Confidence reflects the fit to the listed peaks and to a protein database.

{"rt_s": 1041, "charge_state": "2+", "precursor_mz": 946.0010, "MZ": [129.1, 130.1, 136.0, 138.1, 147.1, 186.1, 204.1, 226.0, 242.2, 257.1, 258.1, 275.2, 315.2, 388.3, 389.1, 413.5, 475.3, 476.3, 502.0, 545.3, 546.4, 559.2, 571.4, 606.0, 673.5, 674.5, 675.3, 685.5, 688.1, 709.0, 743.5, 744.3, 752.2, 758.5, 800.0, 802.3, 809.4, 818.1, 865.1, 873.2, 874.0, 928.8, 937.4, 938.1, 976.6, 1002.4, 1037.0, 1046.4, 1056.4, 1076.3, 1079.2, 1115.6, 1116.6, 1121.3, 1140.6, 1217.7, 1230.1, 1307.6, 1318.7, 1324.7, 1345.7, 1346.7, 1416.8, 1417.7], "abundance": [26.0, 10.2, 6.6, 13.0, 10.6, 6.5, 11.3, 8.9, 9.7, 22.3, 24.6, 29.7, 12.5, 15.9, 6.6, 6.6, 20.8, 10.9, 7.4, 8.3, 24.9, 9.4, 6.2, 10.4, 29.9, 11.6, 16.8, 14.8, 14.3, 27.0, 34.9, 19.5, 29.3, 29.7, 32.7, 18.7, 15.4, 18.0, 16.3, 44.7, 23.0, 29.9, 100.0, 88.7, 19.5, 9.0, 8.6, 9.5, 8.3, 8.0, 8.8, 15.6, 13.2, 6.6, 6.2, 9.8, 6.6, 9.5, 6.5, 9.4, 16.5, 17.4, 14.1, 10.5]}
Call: MKERQELSLTEASLQK (0.99)
Mods: none
Monoisotopic mass: 1889.9881 Da
Intensity explained: 51%
Bonds covered: 11 of 15
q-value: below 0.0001
Protein's organism: Mus musculus
Neutral mass: 1889.987 Da
Peak annotations: y1 147.1 | y2 275.2 | y3 388.3 | y4 475.3 | y5 546.4 | y6 675.3 | y9 976.6 | y12 1346.7 | b4 545.3 | b6 802.3 | b8 1002.4 | b8++ 502.0 | b9 1115.6 | b11 1345.7 | b12 1416.8 | b12++ 709.0 | b15++ 873.2 | y1-H2O 129.1 | y2-H2O 257.1 | y2-NH3 258.1 | b2-H2O 242.2 | b14-H2O++ 800.0 | b5 or b11++ 673.5 | precursor-H2O++ 937.4 | b9 isotope 1116.6 | b12 isotope 1417.7

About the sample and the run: The sample derives from Mus musculus. The sample: strain: TX1072 female embryonic stem cell line or derived clone; material: embryonic stem cell nuclear extract; extract: anti-FLAG immunoprecipitation, on-bead digest. Peptides were produced with trypsin as the protease. Recorded with HCD fragmentation (instrument: Orbitrap Fusion). MS2 resolution: low (0.5 m/z tolerance).